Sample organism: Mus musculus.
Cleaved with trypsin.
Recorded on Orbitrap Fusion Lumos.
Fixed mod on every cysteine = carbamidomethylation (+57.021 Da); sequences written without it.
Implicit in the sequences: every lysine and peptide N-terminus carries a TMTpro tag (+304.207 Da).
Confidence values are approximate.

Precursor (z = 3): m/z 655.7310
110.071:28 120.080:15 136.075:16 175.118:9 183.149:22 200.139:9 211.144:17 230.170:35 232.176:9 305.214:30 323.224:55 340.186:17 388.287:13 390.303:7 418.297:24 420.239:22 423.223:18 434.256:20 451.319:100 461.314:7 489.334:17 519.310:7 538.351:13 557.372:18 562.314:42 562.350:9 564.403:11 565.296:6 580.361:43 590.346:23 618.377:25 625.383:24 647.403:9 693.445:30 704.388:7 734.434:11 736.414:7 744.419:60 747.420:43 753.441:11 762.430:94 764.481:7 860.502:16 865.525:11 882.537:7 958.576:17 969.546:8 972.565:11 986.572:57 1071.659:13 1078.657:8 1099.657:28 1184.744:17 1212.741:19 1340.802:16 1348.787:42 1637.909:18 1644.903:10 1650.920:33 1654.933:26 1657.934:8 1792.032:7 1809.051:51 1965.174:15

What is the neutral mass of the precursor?
In daltons, 1964.171, from (m/z − 1.00728) × 3.

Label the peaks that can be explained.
{"y1": 451.319, "y2": 538.351, "y3": 625.383, "y4": 753.441, "b1": 461.314, "b5": 986.572, "b6": 1099.657, "b7": 1212.741, "b8": 1340.802, "y4-NH3": 736.414, "y10-NH3++": 744.419, "b2-NH3": 557.372, "b5-NH3": 969.546, "a5": 958.576, "a6": 1071.659, "a7": 1184.744, "p": 1965.174, "intact tag": 305.214}

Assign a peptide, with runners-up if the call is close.
RIPWELLQSSK
Est. probability: 0.99
Looks chimeric with: EQISPLETALEK (3+, m/z 656.05): b2 562.314, y2 580.361, y3 693.445, b4 762.430, y4 764.481, y5 865.525, b6 972.565